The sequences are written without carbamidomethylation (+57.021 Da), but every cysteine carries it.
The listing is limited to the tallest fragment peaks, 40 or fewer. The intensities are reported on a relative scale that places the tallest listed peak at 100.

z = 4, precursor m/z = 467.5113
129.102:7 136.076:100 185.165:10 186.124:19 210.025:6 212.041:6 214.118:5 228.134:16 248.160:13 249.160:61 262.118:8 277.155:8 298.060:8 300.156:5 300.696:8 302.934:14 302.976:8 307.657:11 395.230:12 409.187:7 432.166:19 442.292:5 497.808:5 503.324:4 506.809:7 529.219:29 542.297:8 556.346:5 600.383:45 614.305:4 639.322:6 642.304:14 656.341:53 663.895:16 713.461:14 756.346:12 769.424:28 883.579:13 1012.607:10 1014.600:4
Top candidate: CRDPINVEGLLPSKIR
Match confidence: 99%
Molecular formula: C80H139N25O24S; Theoretical neutral mass: 1866.0146 Da; Error: +0.8 ppm; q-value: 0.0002; Protein match: Transcription factor E2F6 (E2F6, O75461); Position in protein: 26-41; Neutral mass: 1866.016 Da
Fragment assignments:
mz,ion
600.383,y5
529.219,b4
432.166,b3
713.461,y6
642.304,b5
883.579,y8
756.346,b6
1012.607,y9
300.696,y5²⁺
506.809,y9²⁺
442.292,y8²⁺
300.156,internal EGL
556.346,y10²⁺
497.808,y9-H2O²⁺
614.305,a5

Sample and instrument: The sample comes from Homo sapiens. The sample: strain: HEK293; material: cells; extract: FLAG immunoprecipitation. Proteins were cut into peptides with trypsin. These are HCD spectra acquired on Q Exactive HF.